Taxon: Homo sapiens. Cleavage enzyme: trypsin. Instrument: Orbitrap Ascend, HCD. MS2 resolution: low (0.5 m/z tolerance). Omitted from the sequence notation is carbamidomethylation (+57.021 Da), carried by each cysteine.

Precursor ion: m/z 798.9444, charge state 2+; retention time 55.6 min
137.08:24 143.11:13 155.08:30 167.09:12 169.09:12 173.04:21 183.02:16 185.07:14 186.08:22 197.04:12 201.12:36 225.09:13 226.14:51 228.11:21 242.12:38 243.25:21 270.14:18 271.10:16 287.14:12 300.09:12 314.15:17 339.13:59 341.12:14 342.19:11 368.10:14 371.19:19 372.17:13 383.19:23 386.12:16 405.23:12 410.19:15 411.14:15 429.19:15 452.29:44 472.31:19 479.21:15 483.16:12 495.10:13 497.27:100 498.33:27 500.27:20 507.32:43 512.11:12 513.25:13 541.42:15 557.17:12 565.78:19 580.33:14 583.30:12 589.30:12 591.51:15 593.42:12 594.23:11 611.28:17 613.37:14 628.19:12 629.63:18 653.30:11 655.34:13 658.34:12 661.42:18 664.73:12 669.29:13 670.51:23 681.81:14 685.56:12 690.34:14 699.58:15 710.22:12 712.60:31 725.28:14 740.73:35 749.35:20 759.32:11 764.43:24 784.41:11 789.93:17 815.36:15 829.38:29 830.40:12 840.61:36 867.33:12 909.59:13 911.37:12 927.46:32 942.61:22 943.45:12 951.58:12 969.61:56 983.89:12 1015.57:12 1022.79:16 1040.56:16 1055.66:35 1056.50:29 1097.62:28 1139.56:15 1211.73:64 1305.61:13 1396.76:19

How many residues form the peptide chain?
Peptide length = 14 residues.

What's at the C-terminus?
K (lysine).

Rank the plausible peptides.
VTGQNQEQFLLLAK[+8.0142]
Confidence: confident, 99%
Also possible: none in contention

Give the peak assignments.
137.08 (y1-H2O), 155.08 (y1), 173.04 (a2), 183.02 (b2-H2O), 201.12 (b2), 226.14 (y2), 339.13 (y3), 368.10 (b4-H2O), 386.12 (b4), 452.29 (y4), 472.31 (a5), 483.16 (b5-NH3), 500.27 (b5), 611.28 (b6-NH3), 628.19 (b6), 670.51 (y11²⁺), 712.60 (y6), 789.93 (precursor-H2O²⁺), 840.61 (y7), 867.33 (b8-H2O), 951.58 (y8-H2O), 969.61 (y8), 1097.62 (y9), 1211.73 (y10), 1396.76 (y12)

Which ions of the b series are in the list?
b2, b4, b5 and b6.

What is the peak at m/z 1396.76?
m/z 1396.76, ion y12, the last 12 residues (GQNQEQFLLLAK), charge 1+.

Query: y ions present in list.
y1, y2, y3, y4, y6, y7, y8, y9, y10, y11 and y12.

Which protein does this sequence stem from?
COP9 signalosome complex subunit 7a (COPS7A, Q9UBW8), residues 7 to 20.